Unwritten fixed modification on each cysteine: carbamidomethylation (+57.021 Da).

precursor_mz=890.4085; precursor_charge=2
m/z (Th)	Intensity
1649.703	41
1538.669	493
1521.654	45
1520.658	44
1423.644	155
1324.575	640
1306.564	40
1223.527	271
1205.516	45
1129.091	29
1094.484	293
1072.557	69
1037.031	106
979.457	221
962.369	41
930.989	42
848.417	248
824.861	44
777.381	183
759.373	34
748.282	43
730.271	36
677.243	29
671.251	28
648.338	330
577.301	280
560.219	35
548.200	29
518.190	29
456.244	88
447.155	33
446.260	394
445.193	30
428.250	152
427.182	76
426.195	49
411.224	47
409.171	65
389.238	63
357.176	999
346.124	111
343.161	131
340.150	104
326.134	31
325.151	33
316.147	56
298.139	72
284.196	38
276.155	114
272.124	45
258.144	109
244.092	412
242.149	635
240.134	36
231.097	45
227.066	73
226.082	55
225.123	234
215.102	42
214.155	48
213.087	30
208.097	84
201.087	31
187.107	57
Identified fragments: y2 +EK at 276.155; y3 +L at 389.238; y4 +G at 446.260; y5 +M at 577.301; y6 +A at 648.338; y7 +E at 777.381; y8 +A at 848.417; y9 +M at 979.457; y10 +D at 1094.484; y11 +E at 1223.527; y12 +T at 1324.575; y13 +V at 1423.644; y14 +D at 1538.669; b2 +IQ at 242.149; b3 +D at 357.176; b4 +V at 456.244; y2-H2O at 258.144; y4-H2O at 428.250; y7-H2O at 759.373; y11-H2O at 1205.516; y12-H2O at 1306.564; y14-H2O at 1520.658; y14-NH3 at 1521.654; y15-NH3 at 1649.703; y15-H2O^2 at 824.861; b2-NH3 at 225.123; b3-NH3 at 340.150; a2 at 214.155; int DV-CO at 187.107; int AE at 201.087; int TE-H2O at 213.087; int DV at 215.102; int TE at 231.097; int QD at 244.092; int AEA at 272.124; int DVT-H2O at 298.139; int DVT at 316.147; int QDV at 343.161; int TED at 346.124; int DVTE at 445.193; int EDMA at 447.155
Interpretation: IQDVTEDMAEAMGLEK
Reliability: confident, 99%
Other possibilities: -
Mods: none
Calculated monoisotopic mass: 1778.8067 Da
Precursor error: -2.4 ppm
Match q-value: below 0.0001
Organism: Ruegeria pomeroyi
Order not shown by the fragments: I1-Q2, E15-K16

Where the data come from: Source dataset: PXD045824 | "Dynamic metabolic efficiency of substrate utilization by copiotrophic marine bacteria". The study's record names Alteromonas macleodii and Ruegeria pomeroyi DSS-3. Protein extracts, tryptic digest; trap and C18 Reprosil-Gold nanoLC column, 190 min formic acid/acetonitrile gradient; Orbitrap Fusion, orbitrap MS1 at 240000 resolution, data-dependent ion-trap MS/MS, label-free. Sample conditions: strain: DSS-3; material: cells; medium: acetate. Cleavage enzyme: trypsin. The spectra were recorded on Orbitrap Fusion.